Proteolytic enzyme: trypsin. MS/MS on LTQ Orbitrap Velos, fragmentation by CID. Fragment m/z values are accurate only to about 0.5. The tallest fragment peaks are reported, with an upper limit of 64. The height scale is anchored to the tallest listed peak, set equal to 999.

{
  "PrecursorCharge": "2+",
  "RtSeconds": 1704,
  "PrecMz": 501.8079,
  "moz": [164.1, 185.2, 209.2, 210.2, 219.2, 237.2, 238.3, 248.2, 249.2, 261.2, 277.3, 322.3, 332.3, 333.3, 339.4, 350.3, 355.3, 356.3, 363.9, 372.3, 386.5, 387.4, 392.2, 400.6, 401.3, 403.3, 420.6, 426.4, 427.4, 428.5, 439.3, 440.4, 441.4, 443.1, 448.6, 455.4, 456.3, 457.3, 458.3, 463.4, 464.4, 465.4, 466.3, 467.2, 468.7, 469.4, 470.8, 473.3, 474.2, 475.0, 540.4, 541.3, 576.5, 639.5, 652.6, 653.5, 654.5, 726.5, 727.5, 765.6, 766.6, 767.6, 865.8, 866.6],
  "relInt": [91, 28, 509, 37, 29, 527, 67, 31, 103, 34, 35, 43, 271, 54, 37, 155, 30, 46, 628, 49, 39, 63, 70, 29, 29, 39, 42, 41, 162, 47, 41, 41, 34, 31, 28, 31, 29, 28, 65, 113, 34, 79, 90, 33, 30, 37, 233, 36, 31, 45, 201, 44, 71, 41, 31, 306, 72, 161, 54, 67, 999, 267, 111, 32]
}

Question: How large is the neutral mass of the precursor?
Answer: Computed: 1001.601 Da. Method: (m/z − 1.00728) × 2.

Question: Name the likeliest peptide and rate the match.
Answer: HVILLANGR(+10) (secure)

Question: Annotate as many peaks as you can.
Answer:
* 185.2 = y1
* 356.3 = y3
* 427.4 = y4
* 540.4 = y5
* 653.5 = y6
* 766.6 = y7
* 865.8 = y8
* 237.2 = b2
* 350.3 = b3
* 463.4 = b4
* 576.5 = b5
* 219.2 = b2-18
* 332.3 = b3-18
* 209.2 = a2
* 322.3 = a3
* 428.5 = y4 isotope
* 464.4 = b4 isotope
* 541.3 = y5 isotope
* 654.5 = y6 isotope
* 767.6 = y7 isotope
* 866.6 = y8 isotope

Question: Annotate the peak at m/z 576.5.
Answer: The annotation at m/z 576.5 is b5, which stands for the first 5 residues (HVILL), charge 1+.

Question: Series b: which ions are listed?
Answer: b2, b3, b4 and b5.

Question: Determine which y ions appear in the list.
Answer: y1, y3, y4, y5, y6, y7 and y8.

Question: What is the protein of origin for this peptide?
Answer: Adenosylhomocysteinase (SAH1, P39954), residues 338 to 346.